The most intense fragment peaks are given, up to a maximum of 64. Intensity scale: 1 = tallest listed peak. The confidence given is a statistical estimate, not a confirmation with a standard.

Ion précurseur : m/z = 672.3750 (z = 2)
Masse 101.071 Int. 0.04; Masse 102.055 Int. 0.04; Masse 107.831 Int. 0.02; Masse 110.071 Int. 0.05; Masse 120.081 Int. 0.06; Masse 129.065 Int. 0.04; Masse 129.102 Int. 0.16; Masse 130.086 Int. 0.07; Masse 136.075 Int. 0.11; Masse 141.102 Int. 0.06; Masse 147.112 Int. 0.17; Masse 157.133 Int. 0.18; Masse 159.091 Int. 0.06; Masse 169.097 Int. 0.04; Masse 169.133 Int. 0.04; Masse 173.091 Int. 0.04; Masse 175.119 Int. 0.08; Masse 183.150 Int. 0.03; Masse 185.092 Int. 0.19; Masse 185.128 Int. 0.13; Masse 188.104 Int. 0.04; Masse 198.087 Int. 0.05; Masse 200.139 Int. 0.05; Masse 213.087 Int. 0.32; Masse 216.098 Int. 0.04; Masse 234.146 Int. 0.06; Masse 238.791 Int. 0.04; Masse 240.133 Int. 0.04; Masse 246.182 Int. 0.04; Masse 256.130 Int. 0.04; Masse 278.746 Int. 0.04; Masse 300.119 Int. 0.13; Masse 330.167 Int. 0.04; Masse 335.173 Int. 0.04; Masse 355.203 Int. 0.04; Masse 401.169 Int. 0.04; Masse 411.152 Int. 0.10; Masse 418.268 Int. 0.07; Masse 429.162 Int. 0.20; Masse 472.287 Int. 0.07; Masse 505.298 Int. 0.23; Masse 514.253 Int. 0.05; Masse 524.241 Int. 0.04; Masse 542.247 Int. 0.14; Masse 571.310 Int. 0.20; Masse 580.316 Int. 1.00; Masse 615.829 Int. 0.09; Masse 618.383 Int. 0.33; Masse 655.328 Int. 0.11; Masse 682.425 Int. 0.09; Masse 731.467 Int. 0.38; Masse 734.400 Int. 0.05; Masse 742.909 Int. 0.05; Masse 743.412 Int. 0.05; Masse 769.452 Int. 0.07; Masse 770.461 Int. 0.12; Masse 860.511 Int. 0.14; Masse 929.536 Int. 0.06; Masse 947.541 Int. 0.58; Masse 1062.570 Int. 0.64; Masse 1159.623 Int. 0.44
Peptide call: IAPDSEILSTAVK
How sure: very strong, 99%
Alternatives: -
Mods: none | Chemical formula: C59H102N14O21 | Explained intensity: 78% | Cleavages seen: 11 of 12 | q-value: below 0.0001 | From protein: Clu domain-containing protein (TGME49_240380, S8F7I2) | Species: Toxoplasma gondii | Observed mass: 1342.735 Da | Residues the ladder does not order: T10-A11
Interpreted peaks: y1 (147.112), y2 (246.182), y4 (418.268), y5 (505.298), y6 (618.383), y7 (731.467), y8 (860.511), y9 (947.541), y10 (1062.570), y11 (1159.623), y11++ (580.316), y12++ (615.829), b2 (185.128), y1-H2O (129.102), y1-NH3 (130.086), y9-H2O (929.536), y11-H2O++ (571.310), a2 (157.133), internal AP-CO (141.102), internal AP (169.097), internal TA (173.091), internal PD-CO (185.092), internal PD (213.087), internal PDS (300.119), internal SEI (330.167), internal PDSE (429.162), internal PDSEI (542.247), internal PDSEIL (655.328), E immonium (102.055)

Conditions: Taxon: Toxoplasma gondii ME49. The sample: strain: ME49; extract: in-gel tryptic digest. The peptides result from digestion with trypsin. The peptides were measured on Orbitrap Eclipse.